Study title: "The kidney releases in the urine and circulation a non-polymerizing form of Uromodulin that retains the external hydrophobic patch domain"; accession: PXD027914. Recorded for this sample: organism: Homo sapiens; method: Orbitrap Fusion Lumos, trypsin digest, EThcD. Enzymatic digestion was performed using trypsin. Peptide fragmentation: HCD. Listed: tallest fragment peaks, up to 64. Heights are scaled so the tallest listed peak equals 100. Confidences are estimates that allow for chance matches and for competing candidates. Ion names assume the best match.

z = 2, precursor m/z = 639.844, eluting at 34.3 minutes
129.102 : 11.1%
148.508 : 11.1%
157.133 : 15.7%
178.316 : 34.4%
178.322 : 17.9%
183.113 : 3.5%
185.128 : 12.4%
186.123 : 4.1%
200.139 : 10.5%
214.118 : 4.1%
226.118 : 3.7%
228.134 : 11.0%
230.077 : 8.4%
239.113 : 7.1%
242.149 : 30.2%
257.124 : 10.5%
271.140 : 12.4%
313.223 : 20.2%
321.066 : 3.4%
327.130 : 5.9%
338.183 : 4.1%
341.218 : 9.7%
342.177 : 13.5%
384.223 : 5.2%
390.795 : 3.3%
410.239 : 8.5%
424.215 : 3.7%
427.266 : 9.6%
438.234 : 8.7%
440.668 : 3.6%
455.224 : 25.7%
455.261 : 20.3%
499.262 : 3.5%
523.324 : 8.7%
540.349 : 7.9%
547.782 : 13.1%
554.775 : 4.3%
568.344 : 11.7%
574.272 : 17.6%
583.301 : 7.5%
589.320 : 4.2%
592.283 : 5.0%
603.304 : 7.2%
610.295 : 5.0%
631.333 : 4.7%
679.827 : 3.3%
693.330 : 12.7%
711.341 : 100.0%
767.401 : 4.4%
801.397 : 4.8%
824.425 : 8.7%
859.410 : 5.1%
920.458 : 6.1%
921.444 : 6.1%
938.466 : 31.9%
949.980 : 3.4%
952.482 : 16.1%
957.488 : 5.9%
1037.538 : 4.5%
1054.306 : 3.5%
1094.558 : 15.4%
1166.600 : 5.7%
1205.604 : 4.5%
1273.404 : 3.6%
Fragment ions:
ion	m/z
y2	257.12
y4	499.26
y6	711.34
y7	824.43
y8	938.47
y9	1037.54
y10	1094.56
y10++	547.78
y11++	583.30
b2	185.13
b3	242.15
b4	341.22
b5	455.26
b6	568.34
y2-H2O	239.11
y6-H2O	693.33
y8-H2O	920.46
y8-NH3	921.44
b5-NH3	438.23
a2	157.13
a4	313.22
a5	427.27
a6	540.35
precursor-NH3++	631.33
int VN-CO	186.12
int NI-CO	200.14
int VN	214.12
int NI	228.13
int DN	230.08
int GVN	271.14
int PDN	327.13
int AGVN	342.18
int GVNI	384.22
int PDNK	455.22
int PDNKH	592.28
Best match: IAGVNIPDNKHT (prob. 0.99)
Modified residues: none
Matched intensity: 69%
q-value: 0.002